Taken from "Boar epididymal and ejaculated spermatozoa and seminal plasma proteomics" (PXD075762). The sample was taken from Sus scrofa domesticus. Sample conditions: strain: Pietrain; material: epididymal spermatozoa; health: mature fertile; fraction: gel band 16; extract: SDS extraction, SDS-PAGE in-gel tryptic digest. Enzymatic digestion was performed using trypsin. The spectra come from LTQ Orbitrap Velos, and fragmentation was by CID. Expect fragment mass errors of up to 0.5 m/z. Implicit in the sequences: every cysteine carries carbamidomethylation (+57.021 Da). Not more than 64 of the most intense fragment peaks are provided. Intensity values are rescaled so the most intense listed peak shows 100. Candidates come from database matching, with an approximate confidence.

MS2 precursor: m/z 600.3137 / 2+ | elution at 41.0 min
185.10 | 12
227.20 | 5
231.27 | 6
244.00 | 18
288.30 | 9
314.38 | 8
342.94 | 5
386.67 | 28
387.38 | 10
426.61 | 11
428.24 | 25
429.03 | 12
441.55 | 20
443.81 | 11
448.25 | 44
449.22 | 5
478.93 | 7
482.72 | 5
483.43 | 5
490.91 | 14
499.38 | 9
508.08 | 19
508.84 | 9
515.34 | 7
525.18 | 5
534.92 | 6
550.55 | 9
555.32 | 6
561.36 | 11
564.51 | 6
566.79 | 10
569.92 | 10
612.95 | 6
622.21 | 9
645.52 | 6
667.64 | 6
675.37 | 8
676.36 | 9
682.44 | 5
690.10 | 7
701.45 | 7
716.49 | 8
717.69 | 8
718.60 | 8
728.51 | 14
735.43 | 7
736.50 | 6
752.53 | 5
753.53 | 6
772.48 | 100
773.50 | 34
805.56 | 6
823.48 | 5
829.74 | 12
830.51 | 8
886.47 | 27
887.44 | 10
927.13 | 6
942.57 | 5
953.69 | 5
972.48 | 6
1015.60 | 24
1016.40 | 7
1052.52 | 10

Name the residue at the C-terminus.
R, that is, arginine.

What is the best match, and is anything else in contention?
AIENPNLCLR
Conf.: 99%

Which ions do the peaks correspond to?
185.10 -> b2; 288.30 -> y2; 386.67 -> y6++; 428.24 -> b4; 443.81 -> y7++; 448.25 -> y3; 449.22 -> y3 13C; 499.38 -> y8-H2O++; 525.18 -> b5; 561.36 -> y4; 622.21 -> b6-NH3; 675.37 -> y5; 735.43 -> b7-NH3; 752.53 -> b7; 772.48 -> y6; 773.50 -> y6 13C; 886.47 -> y7; 887.44 -> y7 13C; 1015.60 -> y8; 1016.40 -> y8 13C